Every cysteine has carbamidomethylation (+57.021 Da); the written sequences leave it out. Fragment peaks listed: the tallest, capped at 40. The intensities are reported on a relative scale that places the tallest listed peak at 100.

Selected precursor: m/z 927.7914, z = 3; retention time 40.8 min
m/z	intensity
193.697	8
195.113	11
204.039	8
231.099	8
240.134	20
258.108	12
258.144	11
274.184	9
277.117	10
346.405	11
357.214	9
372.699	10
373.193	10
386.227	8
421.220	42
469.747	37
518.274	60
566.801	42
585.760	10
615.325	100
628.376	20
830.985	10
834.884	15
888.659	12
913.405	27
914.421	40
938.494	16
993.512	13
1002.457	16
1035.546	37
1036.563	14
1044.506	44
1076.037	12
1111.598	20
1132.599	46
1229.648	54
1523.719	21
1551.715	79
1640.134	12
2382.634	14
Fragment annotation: 372.699 -> y6²⁺, 421.220 -> y7²⁺ +P, 938.494 -> y8 +P, 469.747 -> y8²⁺, 1035.546 -> y9 +P, 518.274 -> y9²⁺, 1132.599 -> y10 +P, 566.801 -> y10²⁺, 1229.648 -> y11 +P, 615.325 -> y11²⁺, 1111.598 -> y20²⁺, 914.421 -> b7, 195.113 -> int(PP), 258.108 -> int(EQ)
Best hit: [+43.0058]-MEQQPTRPPQTSQPPPPPPPMPFR
Posterior probability: 90%
Chemical formula: C123H189N35O35S2 | Calculated monoisotopic mass: 2780.3527 Da | Precursor error: -0.1 ppm | Share of listed intensity explained: 55% | Protein match: ELL-associated factor 1 (EAF1, Q96JC9) | Protein positions: 123-146 | Protein's organism: Homo sapiens | Measured neutral mass: 2780.352 Da | Order not shown by the fragments: M1-Q4, P5-R7, P8-Q13, P19-R24

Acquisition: The sample analysed here came from Homo sapiens. Digested with trypsin. Fragmentation mode: HCD.